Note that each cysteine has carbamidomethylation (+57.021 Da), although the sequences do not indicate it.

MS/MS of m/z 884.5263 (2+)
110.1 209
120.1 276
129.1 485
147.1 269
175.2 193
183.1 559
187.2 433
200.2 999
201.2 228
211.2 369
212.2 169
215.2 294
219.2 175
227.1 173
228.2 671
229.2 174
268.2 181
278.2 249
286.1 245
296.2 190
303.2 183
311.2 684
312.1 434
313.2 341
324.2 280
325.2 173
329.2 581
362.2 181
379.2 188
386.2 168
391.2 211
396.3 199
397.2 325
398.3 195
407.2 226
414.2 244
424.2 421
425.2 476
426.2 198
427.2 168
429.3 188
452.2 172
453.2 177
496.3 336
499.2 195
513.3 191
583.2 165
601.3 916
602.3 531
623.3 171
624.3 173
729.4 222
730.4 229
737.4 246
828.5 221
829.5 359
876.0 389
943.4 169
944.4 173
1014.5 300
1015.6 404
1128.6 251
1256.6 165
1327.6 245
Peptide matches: {"QVTIAQLADVKPLLMK": "99%"}
Modified residues: none | Formula: C80H142N20O22S | Monoisotopic mass: 1767.0328 Da | Mass error: +3.0 ppm | Explained intensity: 44% | Backbone bonds with an ion: 11 of 15 | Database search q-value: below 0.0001 | Measured neutral mass: 1767.038 Da | Residues whose order the peaks leave open: Q1-V2, I4-A5, Q6-L7, P12-L13
Assigned peaks:
129.1  y1-H2O
147.1  y1
200.2  a2
228.2  b2
278.2  y2
311.2  b3-H2O
329.2  b3
391.2  y3
414.2  a4
424.2  b4-H2O
425.2  b4-NH3
496.3  b5-NH3
513.3  b5
583.2  y5-H2O
601.3  y5
623.3  b6-H2O
624.3  b6-NH3
729.4  y6
737.4  b7-NH3
828.5  y7
943.4  y8
1014.5  y9

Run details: The sample material stems from Salmonella phage SPN3US. Recorded for this sample: material: cells; medium: M9CA medium with glucose. The proteins underwent trypsin digestion. Run on Orbitrap Fusion Lumos. Fragments were measured at unit resolution, so match them within 0.5 m/z.